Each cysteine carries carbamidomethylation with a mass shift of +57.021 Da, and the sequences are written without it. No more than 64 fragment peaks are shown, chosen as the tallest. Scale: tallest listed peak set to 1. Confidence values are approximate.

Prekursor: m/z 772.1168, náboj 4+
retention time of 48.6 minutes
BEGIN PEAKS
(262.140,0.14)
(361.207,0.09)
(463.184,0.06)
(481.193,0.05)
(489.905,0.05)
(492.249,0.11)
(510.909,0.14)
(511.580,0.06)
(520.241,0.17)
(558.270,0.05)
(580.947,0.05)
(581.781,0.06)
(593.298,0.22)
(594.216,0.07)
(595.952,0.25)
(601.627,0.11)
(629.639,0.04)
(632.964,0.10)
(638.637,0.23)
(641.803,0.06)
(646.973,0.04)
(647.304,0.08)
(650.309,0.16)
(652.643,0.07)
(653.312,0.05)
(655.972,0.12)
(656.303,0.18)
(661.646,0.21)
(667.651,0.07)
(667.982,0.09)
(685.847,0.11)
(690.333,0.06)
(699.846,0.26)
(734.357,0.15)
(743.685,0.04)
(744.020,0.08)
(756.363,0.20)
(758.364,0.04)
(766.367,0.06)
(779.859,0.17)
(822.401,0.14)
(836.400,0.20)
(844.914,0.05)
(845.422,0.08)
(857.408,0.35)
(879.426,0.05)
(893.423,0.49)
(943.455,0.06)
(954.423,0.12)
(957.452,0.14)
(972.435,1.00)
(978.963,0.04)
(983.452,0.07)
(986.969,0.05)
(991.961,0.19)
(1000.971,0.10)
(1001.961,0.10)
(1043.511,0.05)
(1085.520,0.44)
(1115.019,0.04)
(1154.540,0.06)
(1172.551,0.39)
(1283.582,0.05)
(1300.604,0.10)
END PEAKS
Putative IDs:
#1 SFCRANQAARHVCLNQSIDTYTMVDK | 99%
Modifications: only the fixed ones
Monoisotopic mass: 3084.4328 Da
Cleavages seen: 15 of 25
Neutral mass: 3084.438 Da
Order not shown by the fragments: S1-R10, D25-K26
Labelled peaks: 262.140: y_2; 361.207: y_3; 481.193: internal DTYT; 492.249: y_4; 520.241: b_13^3+; 581.781: b_10^2+; 593.298: y_5; 595.952: b_15^3+; 638.637: b_16^3+; 641.803: b_11-NH3^2+; 650.309: b_11^2+; 667.651: b_17^3+; 667.982: b_17^3+ 13C; 699.846: b_12^2+; 743.685: b_19^3+; 744.020: b_19^3+ 13C; 756.363: y_6; 779.859: b_13^2+; 836.400: b_14^2+; 857.408: y_7; 893.423: b_15^2+; 954.423: y_8-H2O; 957.452: b_16^2+; 972.435: y_8; 991.961: b_17-H2O^2+; 1000.971: b_17^2+; 1085.520: y_9; 1115.019: b_19^2+; 1154.540: y_10-H2O; 1172.551: y_10; 1283.582: y_11-NH3; 1300.604: y_11

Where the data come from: The sample originates from Homo sapiens. Digestion of the proteins employed trypsin. Ions fragmented via HCD.